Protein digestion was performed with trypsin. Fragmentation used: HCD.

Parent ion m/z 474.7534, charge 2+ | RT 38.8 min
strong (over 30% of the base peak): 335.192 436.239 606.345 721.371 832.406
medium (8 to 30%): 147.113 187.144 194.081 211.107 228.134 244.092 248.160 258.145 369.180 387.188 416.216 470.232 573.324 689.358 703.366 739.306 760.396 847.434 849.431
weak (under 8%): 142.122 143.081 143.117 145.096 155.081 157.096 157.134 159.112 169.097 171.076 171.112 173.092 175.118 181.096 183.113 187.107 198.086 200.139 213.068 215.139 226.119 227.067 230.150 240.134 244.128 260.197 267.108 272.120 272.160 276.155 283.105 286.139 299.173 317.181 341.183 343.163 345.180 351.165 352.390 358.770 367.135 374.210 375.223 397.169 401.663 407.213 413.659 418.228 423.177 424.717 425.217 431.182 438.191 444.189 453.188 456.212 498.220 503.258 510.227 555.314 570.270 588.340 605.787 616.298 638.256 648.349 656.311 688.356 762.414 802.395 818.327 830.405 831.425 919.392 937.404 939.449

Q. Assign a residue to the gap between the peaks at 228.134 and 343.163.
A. The residue matching the gap of 115.029 is aspartate (D), residue mass 115.027.

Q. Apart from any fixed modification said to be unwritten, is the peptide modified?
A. The answer is no.

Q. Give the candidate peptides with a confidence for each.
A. VQDGITSTK
Match probability: 99%

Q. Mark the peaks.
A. y(7) (721.371) | y(4) (436.239) | y(8)-NH3 (832.406) | y(6) (606.345) | y(3) (335.192) | b(2) (228.134) | y(8)-H2O²⁺ (416.216) | y(8) (849.431) | b(2)-NH3 (211.107) | y(2) (248.160) | y(1) (147.113) | internal-IT-CO (187.144) | y(7)-H2O (703.366) | internal-DGIT (387.188) | internal-QD (244.092) | y(8)-H2O (831.425) | internal-DGI (286.139) | b(3) (343.163) | internal-IT (215.139) | b(8) (802.395) | y(8)²⁺ (425.217) | y(4)-H2O (418.228) | y(3)-H2O (317.181) | a(2) (200.139) | y(2)-H2O (230.150) | internal-GIT (272.160) | y(6)-H2O (588.340) | internal-GI (171.112) | internal-GI-CO (143.117)

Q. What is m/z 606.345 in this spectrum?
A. That's y(6) at m/z 606.345, in other words the last 6 residues (GITSTK), charge 1+.

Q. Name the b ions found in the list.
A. b2, b3 and b8.

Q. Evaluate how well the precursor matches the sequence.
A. Compared with the calculated m/z (474.7535), the error amounts to -0.1 ppm.